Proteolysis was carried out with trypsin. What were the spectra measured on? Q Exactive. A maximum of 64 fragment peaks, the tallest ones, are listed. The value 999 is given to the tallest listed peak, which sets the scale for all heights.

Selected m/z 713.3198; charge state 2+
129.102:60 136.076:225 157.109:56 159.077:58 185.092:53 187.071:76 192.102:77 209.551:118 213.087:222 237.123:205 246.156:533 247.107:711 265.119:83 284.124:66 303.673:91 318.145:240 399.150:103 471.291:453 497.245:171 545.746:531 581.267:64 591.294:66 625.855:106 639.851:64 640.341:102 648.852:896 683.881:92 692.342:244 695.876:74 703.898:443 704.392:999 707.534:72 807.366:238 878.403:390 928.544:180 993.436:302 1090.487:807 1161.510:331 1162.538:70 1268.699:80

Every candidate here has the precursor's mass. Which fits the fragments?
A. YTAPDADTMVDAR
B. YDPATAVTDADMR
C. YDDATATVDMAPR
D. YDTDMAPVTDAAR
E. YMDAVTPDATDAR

A, namely YTAPDADTMVDAR. How many b and y ions match? 11 for A, 2 for B, 0 for C, 1 for D and 1 for E.

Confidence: 99%
Peak assignments: 136.076 [imm. Y]; 157.109 [y1-H2O]; 159.077 [int DA-CO]; 185.092 [int PD-CO]; 187.071 [int DA]; 213.087 [int PD]; 237.123 [a2]; 246.156 [y2]; 247.107 [b2-H2O]; 265.119 [b2]; 284.124 [int APD]; 318.145 [b3-H2O]; 399.150 [int PDAD]; 545.746 [y10 2+]; 581.267 [y11 2+]; 591.294 [y5]; 692.342 [y6]; 807.366 [y7]; 878.403 [y8]; 993.436 [y9]; 1090.487 [y10]; 1161.510 [y11]